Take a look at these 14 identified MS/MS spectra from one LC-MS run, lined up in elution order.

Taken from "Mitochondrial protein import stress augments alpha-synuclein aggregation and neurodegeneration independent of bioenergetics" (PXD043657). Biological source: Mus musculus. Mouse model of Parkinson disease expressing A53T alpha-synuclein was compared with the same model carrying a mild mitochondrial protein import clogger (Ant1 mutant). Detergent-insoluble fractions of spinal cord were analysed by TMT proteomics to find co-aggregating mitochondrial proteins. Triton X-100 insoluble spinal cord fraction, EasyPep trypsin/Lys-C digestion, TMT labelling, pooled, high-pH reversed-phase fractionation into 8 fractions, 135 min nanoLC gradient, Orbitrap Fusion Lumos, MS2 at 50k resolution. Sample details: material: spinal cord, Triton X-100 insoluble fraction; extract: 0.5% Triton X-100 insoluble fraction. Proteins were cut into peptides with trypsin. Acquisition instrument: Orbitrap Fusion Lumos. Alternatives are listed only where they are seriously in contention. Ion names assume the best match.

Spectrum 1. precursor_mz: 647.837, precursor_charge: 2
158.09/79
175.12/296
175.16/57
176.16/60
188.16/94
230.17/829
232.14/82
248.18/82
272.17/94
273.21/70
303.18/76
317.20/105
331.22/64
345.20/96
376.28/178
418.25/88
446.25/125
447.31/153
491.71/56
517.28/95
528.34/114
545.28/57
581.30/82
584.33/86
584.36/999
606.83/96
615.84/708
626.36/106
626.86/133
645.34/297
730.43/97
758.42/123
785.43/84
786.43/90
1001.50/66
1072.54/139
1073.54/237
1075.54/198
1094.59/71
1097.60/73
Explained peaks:
  175.12 y1 +R
  303.18 y3 +GA
  317.20 b1 +[TMT6plex]-S
  446.25 b2 +E
  517.28 b3 +A
  645.34 b4 +Q
  758.42 b5 +L
  158.09 y1-NH3
  785.43 y8-CH4SO
  418.25 a2
  730.43 a5
  615.84 p-CH4SO(2+)
  230.17 cleaved tag
Likeliest peptide: [TMT6plex]-SEAQLM[Oxidation]SGAR, very strong, 99%

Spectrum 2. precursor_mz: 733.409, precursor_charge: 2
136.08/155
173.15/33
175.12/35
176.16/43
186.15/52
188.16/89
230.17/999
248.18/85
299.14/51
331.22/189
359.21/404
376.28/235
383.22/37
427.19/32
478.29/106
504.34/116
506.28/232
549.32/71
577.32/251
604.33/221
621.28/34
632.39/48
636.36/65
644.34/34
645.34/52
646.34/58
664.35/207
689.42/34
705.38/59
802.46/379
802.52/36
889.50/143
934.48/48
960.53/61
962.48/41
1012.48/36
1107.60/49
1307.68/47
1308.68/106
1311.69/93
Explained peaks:
  376.28 y1 +K[TMT6plex]
  504.34 y2 +Q
  632.39 y3 +Q
  689.42 y4 +G
  802.46 y5 +P[Oxidation]
  889.50 y6 +S
  960.53 y7 +A
  1107.60 y8 +F
  359.21 b1 +[TMT6plex]-E
  506.28 b2 +F
  577.32 b3 +A
  664.35 b4 +S
  962.48 b7 +P[Oxidation]GQ
  646.34 b4-H2O
  331.22 a1
  478.29 a2
  549.32 a3
  636.36 a4
  934.48 a7
  299.14 internal P[Oxidation]GQ
  427.19 internal P[Oxidation]GQQ
  230.17 cleaved tag
Likeliest peptide: [TMT6plex]-EFASP[Oxidation]GQQK[TMT6plex], strong, 90%

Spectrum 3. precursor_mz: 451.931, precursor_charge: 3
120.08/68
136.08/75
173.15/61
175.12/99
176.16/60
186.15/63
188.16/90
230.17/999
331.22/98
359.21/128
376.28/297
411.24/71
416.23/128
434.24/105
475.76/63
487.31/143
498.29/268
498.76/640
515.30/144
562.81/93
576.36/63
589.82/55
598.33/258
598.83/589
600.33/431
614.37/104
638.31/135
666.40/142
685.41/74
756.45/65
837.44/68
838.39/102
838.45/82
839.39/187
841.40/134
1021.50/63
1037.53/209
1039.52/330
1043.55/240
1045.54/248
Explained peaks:
  376.28 y1 +K[TMT6plex]
  498.29 y8(2+)
  359.21 b1 +[TMT6plex]-E
  416.23 b2 +G
  515.30 b3 +V
  614.37 b4 +V
  685.41 b5 +A
  756.45 b6 +A
  411.24 y6-H2O(2+)
  331.22 a1
  487.31 a3
  230.17 cleaved tag
Likeliest peptide: [TMT6plex]-EGVVAAAEK[TMT6plex] with a sodium ion in place of a proton (+21.982 Da); the site is not settled, strong, 90%

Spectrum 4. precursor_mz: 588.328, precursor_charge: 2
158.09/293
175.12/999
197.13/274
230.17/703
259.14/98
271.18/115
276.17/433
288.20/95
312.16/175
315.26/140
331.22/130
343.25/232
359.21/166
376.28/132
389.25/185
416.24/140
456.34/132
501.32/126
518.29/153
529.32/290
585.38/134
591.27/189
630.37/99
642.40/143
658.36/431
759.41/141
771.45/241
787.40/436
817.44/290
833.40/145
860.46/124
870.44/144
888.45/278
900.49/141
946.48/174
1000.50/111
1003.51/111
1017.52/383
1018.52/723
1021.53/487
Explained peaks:
  175.12 y1 +R
  288.20 y2 +L
  389.25 y3 +T
  518.29 y4 +E
  817.44 y7 +GLE
  359.21 b1 +[TMT6plex]-E
  416.24 b2 +G
  529.32 b3 +L
  658.36 b4 +E
  787.40 b5 +E
  888.45 b6 +T
  158.09 y1-NH3
  271.18 y2-NH3
  870.44 b6-H2O
  331.22 a1
  501.32 a3
  630.37 a4
  759.41 a5
  860.46 a6
  230.17 cleaved tag
Likeliest peptide: [TMT6plex]-EGLEETLR, strong, 90%

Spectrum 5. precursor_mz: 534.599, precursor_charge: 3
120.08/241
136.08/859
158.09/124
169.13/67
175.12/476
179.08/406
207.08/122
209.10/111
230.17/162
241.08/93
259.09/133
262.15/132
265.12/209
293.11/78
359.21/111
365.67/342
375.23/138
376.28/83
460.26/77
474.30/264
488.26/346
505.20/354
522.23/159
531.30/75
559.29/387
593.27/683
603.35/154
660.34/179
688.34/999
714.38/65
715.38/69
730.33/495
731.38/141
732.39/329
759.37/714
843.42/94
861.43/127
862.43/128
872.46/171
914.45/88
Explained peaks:
  175.12 y1 +R
  522.23 y3 +W[Dioxidation]E
  593.27 y4 +A
  730.33 y5 +H
  365.67 y5(2+)
  843.42 y6 +L
  914.45 y7 +A
  359.21 b1 +[TMT6plex]-E
  488.26 b2 +E
  559.29 b3 +A
  688.34 b4 +E
  759.37 b5 +A
  872.46 b6 +L
  158.09 y1-NH3
  505.20 y3-NH3
  460.26 a2
  531.30 a3
  660.34 a4
  731.38 a5
  209.10 internal HA
  230.17 cleaved tag
Likeliest peptide: [TMT6plex]-EEAEALHAW[Dioxidation]ER, strong, 85%; other, very weak, 15%

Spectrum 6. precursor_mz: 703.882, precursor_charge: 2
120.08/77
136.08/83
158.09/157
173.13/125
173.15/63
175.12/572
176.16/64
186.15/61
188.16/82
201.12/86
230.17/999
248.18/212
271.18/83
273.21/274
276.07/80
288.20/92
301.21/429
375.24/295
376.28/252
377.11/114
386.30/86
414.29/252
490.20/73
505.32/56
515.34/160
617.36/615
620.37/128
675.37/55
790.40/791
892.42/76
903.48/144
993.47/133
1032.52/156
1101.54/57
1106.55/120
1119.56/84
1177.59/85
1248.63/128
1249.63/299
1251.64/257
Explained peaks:
  175.12 y1 +R
  288.20 y2 +L
  375.24 y3 +S
  617.36 y5 +LE
  892.42 y7 +C[Carbamidomethyl]D
  993.47 y8 +T
  1106.55 y9 +L
  301.21 b1 +[TMT6plex]-A
  414.29 b2 +L
  515.34 b3 +T
  675.37 b4 +C[Carbamidomethyl]
  790.40 b5 +D
  903.48 b6 +L
  1032.52 b7 +E
  1119.56 b8 +S
  158.09 y1-NH3
  271.18 y2-NH3
  1101.54 b8-H2O
  273.21 a1
  386.30 a2
  173.13 internal SL-CO
  201.12 internal SL
  276.07 internal C[Carbamidomethyl]D
  377.11 internal TC[Carbamidomethyl]D
  490.20 internal LTC[Carbamidomethyl]D
  230.17 cleaved tag
Likeliest peptide: [TMT6plex]-ALTC[Carbamidomethyl]DLESLR, very strong, 99%

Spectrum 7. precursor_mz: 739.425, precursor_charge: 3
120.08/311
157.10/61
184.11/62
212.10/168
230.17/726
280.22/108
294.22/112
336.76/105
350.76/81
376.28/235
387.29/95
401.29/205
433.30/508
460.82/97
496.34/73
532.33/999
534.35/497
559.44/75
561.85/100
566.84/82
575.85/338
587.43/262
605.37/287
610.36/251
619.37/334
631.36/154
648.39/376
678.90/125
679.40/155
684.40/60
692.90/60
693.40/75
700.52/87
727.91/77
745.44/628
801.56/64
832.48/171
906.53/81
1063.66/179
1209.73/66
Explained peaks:
  376.28 y1 +K[TMT6plex]
  433.30 y2 +G
  534.35 y3 +T
  648.39 y4 +N
  745.44 y5 +P
  832.48 y6 +S
  587.43 b1 +[TMT6plex]-K[TMT6plex]
  294.22 b1(2+)
  700.52 b2 +L
  350.76 b2(2+)
  801.56 b3 +T
  401.29 b3(2+)
  1063.66 b5 +FD
  532.33 b5(2+)
  575.85 b6(2+) +S
  619.37 b7(2+) +S
  692.90 b8(2+) +F
  631.36 y4-NH3
  566.84 b6-H2O(2+)
  610.36 b7-H2O(2+)
  559.44 a1
  184.11 internal PN-CO
  212.10 internal PN
  120.08 immonium F
  230.17 cleaved tag
  693.40 b8(2+)+i
Likeliest peptide: [TMT6plex]-K[TMT6plex]LTFDSSFSPNTGK[TMT6plex], very strong, 99%

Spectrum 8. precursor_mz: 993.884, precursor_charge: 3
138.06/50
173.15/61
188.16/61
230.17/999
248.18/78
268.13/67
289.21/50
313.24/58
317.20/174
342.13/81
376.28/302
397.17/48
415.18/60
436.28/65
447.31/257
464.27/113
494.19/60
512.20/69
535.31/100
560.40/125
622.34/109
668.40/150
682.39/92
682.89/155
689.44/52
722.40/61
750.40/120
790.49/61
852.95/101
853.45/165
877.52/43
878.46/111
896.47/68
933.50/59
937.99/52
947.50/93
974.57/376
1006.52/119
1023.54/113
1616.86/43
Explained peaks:
  376.28 y1 +K[TMT6plex]
  447.31 y2 +A
  560.40 y3 +L
  689.44 y4 +E
  790.49 y5 +T
  877.52 y6 +S
  974.57 y7 +P
  1616.86 y13
  317.20 b1 +[TMT6plex]-S
  464.27 b2 +F
  535.31 b3 +A
  622.34 b4 +S
  750.40 b5 +Q
  878.46 b6 +Q
  1006.52 b7 +Q
  682.39 b8(2+) +K[TMT6plex]
  852.95 b11(2+) +PED
  896.47 b12(2+) +S
  722.40 b9-NH3(2+)
  937.99 b13-H2O(2+)
  289.21 a1
  436.28 a2
  342.13 internal PED
  415.18 internal PSTE
  230.17 cleaved tag
  853.45 b11(2+)+i
Likeliest peptide: [TMT6plex]-SFASQQQK[TMT6plex]PEDSTIPSTELAK[TMT6plex], very strong, 99%

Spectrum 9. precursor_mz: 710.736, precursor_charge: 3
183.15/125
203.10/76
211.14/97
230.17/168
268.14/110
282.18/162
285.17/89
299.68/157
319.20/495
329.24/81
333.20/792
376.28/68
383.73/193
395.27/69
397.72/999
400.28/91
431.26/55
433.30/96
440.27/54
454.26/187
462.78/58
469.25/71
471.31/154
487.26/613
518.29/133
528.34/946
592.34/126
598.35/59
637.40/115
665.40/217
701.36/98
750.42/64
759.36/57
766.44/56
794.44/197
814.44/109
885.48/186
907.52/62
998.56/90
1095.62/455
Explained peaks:
  203.10 y2 +PS
  487.26 y4 +QR
  701.36 y6 +VD
  814.44 y7 +I
  885.48 y8 +A
  998.56 y9 +L
  1095.62 y10 +P
  329.24 b1 +[TMT6plex]-V
  400.28 b2 +A
  471.31 b3 +A
  528.34 b4 +G
  665.40 b5 +H
  333.20 b5(2+)
  794.44 b6 +E
  397.72 b6(2+)
  907.52 b7 +L
  454.26 b7(2+)
  518.29 b8(2+) +Q
  469.25 y4-H2O
  637.40 a5
  766.44 a6
  183.15 internal PL-CO
  211.14 internal PL
  282.18 internal PLA
  285.17 internal QR
  395.27 internal PLAI
  230.17 cleaved tag
Likeliest peptide: [TMT6plex]-VAAGHELQPLAIVDQRPS, very strong, 99%

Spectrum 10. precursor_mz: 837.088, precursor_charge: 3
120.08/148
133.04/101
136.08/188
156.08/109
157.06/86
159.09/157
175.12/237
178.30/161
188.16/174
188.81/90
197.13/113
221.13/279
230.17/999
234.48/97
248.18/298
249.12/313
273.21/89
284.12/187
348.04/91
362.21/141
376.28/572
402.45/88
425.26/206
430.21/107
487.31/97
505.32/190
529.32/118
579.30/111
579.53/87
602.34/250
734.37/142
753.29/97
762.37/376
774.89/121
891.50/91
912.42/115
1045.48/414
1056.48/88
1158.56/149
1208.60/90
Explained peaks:
  376.28 y1 +K[TMT6plex]
  505.32 y2 +E
  891.50 y6
  487.31 b3 +[TMT6plex]-GLS
  602.34 b4 +D
  762.37 b5 +C[Carbamidomethyl]
  1045.48 b8 +PGE
  1158.56 b9 +L
  734.37 a5
  284.12 internal PGE
  133.04 immonium C(cam)
  230.17 cleaved tag
Likeliest peptide: [TMT6plex]-GLSDC[Carbamidomethyl]PGELLC[Carbamidomethyl]EGATDVEK[TMT6plex] isolated at M+1, strong, 90%

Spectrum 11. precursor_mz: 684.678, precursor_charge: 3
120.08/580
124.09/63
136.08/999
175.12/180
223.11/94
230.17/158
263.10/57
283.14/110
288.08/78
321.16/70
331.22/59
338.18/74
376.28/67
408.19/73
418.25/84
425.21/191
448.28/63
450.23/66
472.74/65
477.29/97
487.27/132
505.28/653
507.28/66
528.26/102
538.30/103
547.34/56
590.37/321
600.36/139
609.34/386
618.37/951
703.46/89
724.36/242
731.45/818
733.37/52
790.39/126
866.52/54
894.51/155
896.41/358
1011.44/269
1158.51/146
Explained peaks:
  175.12 y1 +R
  338.18 y2 +Y
  425.21 y3 +S
  538.30 y4 +I
  609.34 y5 +A
  724.36 y6 +D
  896.41 y8 +GD
  1011.44 y9 +D
  1158.51 y10 +F
  331.22 b1 +[TMT6plex]-T
  418.25 b2 +S
  505.28 b3 +S
  618.37 b4 +I
  731.45 b5 +L
  894.51 b6 +Y
  321.16 y2-NH3
  408.19 y3-NH3
  487.27 b3-H2O
  600.36 b4-H2O
  477.29 a3
  590.37 a4
  703.46 a5
  866.52 a6
  263.10 internal FD
  288.08 internal DGD
  120.08 immonium F
  136.08 immonium Y
  230.17 cleaved tag
Likeliest peptide: [TMT6plex]-TSSILYFDGDDAISYR, very strong, 99%

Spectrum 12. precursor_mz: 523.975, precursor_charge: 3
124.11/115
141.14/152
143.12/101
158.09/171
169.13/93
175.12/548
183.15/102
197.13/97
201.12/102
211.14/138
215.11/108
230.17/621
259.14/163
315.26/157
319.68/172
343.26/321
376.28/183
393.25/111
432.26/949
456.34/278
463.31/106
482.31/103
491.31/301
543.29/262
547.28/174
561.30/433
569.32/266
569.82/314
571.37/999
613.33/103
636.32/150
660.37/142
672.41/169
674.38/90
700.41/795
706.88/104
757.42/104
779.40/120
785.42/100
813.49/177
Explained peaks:
  175.12 y1 +R
  432.26 y4 +GVT
  561.30 y5 +E
  674.38 y6 +L
  757.42 y7 +T[Dehydrated]
  343.26 b1 +[TMT6plex]-L
  456.34 b2 +L
  571.37 b3 +D
  700.41 b4 +E
  813.49 b5 +L
  158.09 y1-NH3
  259.14 y2-NH3
  543.29 y5-H2O
  315.26 a1
  672.41 a4
  169.13 internal LT[Dehydrated]-CO
  197.13 internal LT[Dehydrated]
  201.12 internal VT
  230.17 cleaved tag
Likeliest peptide: [TMT6plex]-LLDELT[Dehydrated]LEGVTR, strong, 90%

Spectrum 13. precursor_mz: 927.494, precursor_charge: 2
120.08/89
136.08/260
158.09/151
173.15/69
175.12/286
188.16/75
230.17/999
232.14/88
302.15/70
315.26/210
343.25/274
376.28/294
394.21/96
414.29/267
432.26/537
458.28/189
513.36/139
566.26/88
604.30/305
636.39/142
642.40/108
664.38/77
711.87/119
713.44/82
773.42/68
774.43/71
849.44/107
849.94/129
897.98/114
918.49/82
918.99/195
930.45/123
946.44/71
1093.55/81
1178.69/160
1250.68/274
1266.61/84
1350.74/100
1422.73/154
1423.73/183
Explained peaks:
  175.12 y1 +R
  232.14 y2 +G
  432.26 y4 +LS
  604.30 y6 +GD
  343.25 b1 +[TMT6plex]-L
  414.29 b2 +A
  513.36 b3 +V
  642.40 b4 +E
  713.44 b5 +A
  1250.68 b10
  1422.73 b12 +GD
  158.09 y1-NH3
  302.15 y3-NH3
  315.26 a1
  918.49 p-H2O(2+)
  918.99 p-NH3(2+)
  230.17 cleaved tag
  1423.73 b12+i
Likeliest peptide: [TMT6plex]-LAVEALSSLDGDLSGR with a sodium ion in place of a proton (+21.982 Da); the site is not settled, strong, 90%

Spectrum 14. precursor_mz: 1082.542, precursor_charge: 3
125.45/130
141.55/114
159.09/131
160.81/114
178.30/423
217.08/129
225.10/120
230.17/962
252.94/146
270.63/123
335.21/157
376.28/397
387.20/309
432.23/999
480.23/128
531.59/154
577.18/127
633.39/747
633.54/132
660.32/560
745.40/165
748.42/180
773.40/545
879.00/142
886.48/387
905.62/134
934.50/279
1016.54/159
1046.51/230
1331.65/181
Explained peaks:
  376.28 y1 +K[TMT6plex]
  633.39 y3 +WA
  748.42 y4 +D
  934.50 y5 +W
  432.23 b2 +[TMT6plex]-SN[Deamidated]
  660.32 b5 +GGN
  773.40 b6 +L
  886.48 b7 +L
  1046.51 b8 +C[Carbamidomethyl]
  1331.65 b11 +AVD
  1016.54 y6-NH3
  745.40 a6
  217.08 internal ES
  387.20 internal LLC[Carbamidomethyl]
  159.09 immonium W
  230.17 cleaved tag
Likeliest peptide: [TMT6plex]-SN[Deamidated]GGNLLC[Carbamidomethyl]AVDESNDHVLSVWDWAK[TMT6plex], strong, 85%; other, very weak, 15%